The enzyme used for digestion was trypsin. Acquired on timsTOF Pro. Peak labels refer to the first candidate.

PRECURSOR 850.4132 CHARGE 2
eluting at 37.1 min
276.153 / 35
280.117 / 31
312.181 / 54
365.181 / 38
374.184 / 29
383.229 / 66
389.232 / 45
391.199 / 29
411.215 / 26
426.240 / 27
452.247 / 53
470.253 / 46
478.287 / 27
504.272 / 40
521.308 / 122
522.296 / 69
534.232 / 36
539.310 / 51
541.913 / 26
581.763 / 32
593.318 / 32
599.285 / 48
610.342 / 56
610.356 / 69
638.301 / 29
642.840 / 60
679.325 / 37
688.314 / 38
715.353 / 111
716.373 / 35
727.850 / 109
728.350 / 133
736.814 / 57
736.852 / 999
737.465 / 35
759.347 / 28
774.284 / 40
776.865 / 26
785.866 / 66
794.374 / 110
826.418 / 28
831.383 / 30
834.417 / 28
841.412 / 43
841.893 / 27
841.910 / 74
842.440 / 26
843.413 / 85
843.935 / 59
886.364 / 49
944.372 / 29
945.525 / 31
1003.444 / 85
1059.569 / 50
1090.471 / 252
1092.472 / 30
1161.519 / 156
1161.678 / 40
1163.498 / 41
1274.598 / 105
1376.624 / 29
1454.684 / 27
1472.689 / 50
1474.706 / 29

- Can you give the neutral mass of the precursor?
  A neutral mass of 1698.812 Da follows from (m/z − 1.00728) × 2.

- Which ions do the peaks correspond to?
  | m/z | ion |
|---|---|
| 276.153 | y2 +EK |
| 389.232 | y3 +L |
| 715.353 | y5 +YY |
| 843.413 | y6 +Q |
| 1003.444 | y7 +C(+57.02) |
| 1090.471 | y8 +S |
| 1161.519 | y9 +A |
| 1274.598 | y10 +L |
| 688.314 | y11++ +T |
| 1472.689 | y12 +P |
| 736.852 | y12++ |
| 426.240 | b4 |
| 539.310 | b5 +L |
| 610.356 | b6 +A |
| 679.325 | y11-H2O++ |
| 1454.684 | y12-H2O |
| 727.850 | y12-H2O++ |
| 728.350 | y12-NH3++ |
| 521.308 | b5-H2O |
| 522.296 | b5-NH3 |
| 593.318 | b6-NH3 |
| 841.412 | precursor-H2O++ |
| 841.910 | precursor-NH3++ |
| 470.253 | internal PTLAS |

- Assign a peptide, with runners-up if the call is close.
  LNPTLASC(+57.02)QYYLEK
Confidence: 0.99